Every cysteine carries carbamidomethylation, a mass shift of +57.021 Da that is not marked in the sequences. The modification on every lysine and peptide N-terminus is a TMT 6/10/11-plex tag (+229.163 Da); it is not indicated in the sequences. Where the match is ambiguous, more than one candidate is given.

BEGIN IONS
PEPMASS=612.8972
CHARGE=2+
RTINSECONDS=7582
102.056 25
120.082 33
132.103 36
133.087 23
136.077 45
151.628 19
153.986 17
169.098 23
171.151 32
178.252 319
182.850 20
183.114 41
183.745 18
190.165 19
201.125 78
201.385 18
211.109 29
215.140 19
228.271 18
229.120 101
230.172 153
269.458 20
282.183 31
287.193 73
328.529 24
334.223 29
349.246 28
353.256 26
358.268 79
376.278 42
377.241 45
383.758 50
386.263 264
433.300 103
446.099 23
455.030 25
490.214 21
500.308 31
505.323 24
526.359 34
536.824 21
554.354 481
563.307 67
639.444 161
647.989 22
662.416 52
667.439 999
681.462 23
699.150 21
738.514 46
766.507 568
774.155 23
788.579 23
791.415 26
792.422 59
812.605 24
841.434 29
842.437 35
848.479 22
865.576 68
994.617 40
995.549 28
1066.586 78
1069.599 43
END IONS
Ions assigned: 102.056 imm E | 132.103 y1+ | 169.098 PA internal | 201.125 VE-CO internal | 211.109 VE-H2O internal | 229.120 VE internal | 230.172 whole tag | 282.183 PAL internal | 287.193 b1+ | 358.268 a2+ | 386.263 b2+ | 526.359 a4+ | 554.354 b4+ | 639.444 a5+ | 667.439 b5+ | 738.514 a6+ | 766.507 b6+ | 865.576 b7+ | 994.617 b8+
Putative peptide: GVPALVVEVL
Confidence in the match: 99%
Monoisotopic mass: 1223.7692 Da; Share of listed intensity explained: 66%; Cleavages seen: 8 of 9; Protein: Prevent-host-death family protein (Dhaf_2156, B8FS52); Location: 157-166; Protein's organism: Desulfitobacterium hafniense; Observed mass: 1223.780 Da; Order taken from the database: P3-A4

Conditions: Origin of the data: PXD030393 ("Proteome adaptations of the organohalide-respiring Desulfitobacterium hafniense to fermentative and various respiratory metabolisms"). The sample originates from Desulfitobacterium hafniense DCB-2. Experimental condition: strain: DCB-2; material: cells; extract: OFF-Gel peptide fraction; fraction: 01. Digest: trypsin. Fragment spectra were generated by HCD and measured on Orbitrap Fusion Lumos.